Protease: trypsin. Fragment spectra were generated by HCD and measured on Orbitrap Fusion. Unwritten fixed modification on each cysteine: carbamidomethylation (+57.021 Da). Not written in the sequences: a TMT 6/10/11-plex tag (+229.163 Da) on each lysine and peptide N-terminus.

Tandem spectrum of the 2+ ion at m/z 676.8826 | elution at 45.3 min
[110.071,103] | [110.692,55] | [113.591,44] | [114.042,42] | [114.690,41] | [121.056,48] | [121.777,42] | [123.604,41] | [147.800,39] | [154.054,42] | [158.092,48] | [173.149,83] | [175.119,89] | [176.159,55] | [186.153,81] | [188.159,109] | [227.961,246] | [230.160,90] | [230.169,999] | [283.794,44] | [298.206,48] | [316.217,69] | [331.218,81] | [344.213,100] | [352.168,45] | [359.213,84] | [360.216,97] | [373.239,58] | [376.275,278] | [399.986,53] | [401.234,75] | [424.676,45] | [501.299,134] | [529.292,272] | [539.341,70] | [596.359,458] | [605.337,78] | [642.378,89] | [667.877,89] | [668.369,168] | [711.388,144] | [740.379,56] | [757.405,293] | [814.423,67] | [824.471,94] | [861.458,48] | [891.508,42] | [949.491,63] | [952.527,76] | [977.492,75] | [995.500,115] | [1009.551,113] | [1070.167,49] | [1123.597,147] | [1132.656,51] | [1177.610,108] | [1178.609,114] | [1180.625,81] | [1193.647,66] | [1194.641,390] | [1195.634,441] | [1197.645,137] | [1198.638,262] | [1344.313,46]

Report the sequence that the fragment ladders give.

From precursor m/z 676.8826 and charge 2+, the neutral mass comes to 1351.751 Da.

y series (read from the C-terminus; start 19.018, water plus a proton):
y1 376.275: +357.257 = K(+229.16)
y2 539.341: +163.066 = Y
y3 596.359: +57.018 = G
y4 711.388: +115.029 = D
y5 824.471: +113.083 = L/I
y6 952.527: +128.056 = Q
y7 1009.551: +57.024 = G
Subtracting the last y ion from MH+: 343.21 = N with the terminal +229.16

b series, read from the N-terminus, starting from a proton (1.007):
b1 344.213: +343.206 = N with the terminal +229.16
b2 401.234: +57.021 = G
b3 529.292: +128.058 = Q
b4 642.378: +113.086 = L/I
b5 757.405: +115.027 = D
b6 814.423: +57.018 = G
b7 977.492: +163.069 = Y
Interval from the last b ion to the full peptide (MH+ less H2O): 357.26 = K(+229.16)

For the matched peptide, NGQIDGYK, the calculated mass is 1351.750 Da. Note that the steps do not separate L from I.

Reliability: confident
Interpreted peaks:
230.169 intact tag
596.359 y3+
757.405 b5+
376.275 y1+
529.292 b3+
668.369 p-NH3++
711.388 y4+
501.299 a3+
1009.551 y7+
344.213 b1+
824.471 y5+
642.378 b4+
667.877 p-H2O++
952.527 y6+
977.492 b7+
401.234 b2+
539.341 y2+
316.217 a1+
814.423 b6+
949.491 a7+
373.239 a2+
740.379 b5-NH3+